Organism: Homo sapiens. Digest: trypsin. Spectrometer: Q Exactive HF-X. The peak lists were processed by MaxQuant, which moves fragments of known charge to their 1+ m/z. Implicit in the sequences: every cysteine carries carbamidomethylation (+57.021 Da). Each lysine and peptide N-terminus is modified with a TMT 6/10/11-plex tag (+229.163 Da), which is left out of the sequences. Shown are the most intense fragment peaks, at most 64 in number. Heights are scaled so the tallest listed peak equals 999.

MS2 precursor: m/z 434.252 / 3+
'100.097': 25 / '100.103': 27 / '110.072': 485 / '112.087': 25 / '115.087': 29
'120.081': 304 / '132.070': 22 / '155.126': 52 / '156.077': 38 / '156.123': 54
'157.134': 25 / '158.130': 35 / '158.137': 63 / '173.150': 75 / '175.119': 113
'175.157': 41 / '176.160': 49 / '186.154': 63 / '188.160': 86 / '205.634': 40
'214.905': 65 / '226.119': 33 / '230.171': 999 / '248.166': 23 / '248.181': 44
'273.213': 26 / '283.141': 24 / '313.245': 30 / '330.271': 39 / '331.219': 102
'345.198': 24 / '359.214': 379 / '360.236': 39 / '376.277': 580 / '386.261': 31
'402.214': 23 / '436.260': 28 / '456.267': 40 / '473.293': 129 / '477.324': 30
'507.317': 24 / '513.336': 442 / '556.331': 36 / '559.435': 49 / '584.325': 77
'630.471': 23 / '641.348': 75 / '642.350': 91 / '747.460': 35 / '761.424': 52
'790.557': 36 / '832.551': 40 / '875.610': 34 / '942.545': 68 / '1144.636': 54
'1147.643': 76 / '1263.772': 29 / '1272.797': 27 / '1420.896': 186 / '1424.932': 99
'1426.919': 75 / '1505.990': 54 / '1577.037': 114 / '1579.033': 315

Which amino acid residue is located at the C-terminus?
Lysine, written K.

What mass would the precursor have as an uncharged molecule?
Multiplying (m/z − 1.00728) by 3 gives a neutral mass of 1299.734 Da.

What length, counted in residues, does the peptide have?
Residues: 7.

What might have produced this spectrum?
EPQGFHK
Conf.: confident, 99%

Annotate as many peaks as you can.
230.17  cleaved tag
376.28  y1
110.07  immonium H
513.34  y2
359.21  b1
120.08  immonium F
331.22  a1
584.33  b3
641.35  b4
942.55  y6
456.27  b2
556.33  a3
226.12  PQ internal
283.14  PQG internal

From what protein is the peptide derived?
Cation-independent mannose-6-phosphate receptor (IGF2R, P11717), residues 1287 to 1293.

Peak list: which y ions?
y1, y2 and y6.

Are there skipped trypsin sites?
Count: 0.

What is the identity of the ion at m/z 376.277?
m/z 376.277 corresponds to y1, i.e. the last residue (K), charge 1+.